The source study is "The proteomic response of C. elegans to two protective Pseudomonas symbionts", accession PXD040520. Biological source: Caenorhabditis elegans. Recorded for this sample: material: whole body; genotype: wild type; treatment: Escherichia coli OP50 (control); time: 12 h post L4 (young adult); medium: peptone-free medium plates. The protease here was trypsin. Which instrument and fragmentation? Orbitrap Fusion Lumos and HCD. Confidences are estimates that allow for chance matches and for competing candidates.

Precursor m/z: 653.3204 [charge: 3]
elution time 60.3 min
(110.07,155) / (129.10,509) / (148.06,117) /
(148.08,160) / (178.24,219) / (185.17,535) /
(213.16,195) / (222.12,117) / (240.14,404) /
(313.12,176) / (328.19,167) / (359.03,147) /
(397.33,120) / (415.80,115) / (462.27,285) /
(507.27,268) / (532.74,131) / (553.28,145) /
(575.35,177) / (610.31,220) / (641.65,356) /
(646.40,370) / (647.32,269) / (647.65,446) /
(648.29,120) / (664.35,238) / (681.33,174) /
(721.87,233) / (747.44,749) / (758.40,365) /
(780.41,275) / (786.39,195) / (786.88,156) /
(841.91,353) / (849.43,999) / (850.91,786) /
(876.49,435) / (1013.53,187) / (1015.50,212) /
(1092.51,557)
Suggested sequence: EKEEDSLNHETAISSLR (0.99)
Calculated monoisotopic mass: 1956.9389 Da
Share of listed intensity explained: 50%
Bonds covered: 11 of 16
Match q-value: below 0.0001
From protein: Myosin-3 (myo-3, P12844)
Position in protein: 1190-1206
Neutral mass: 1956.939 Da
Ions assigned:
850.91: y15²⁺
747.44: y7
647.65: precursor-NH3³⁺
876.49: y8
240.14: b2-H2O
646.40: y6
841.91: y15-H2O²⁺
462.27: y4
647.32: precursor-H2O³⁺
507.27: y9²⁺
664.35: y12²⁺
721.87: y13²⁺
610.31: y16³⁺
786.39: y14²⁺
1013.53: y9
575.35: y5
110.07: H immonium
532.74: b9-H2O²⁺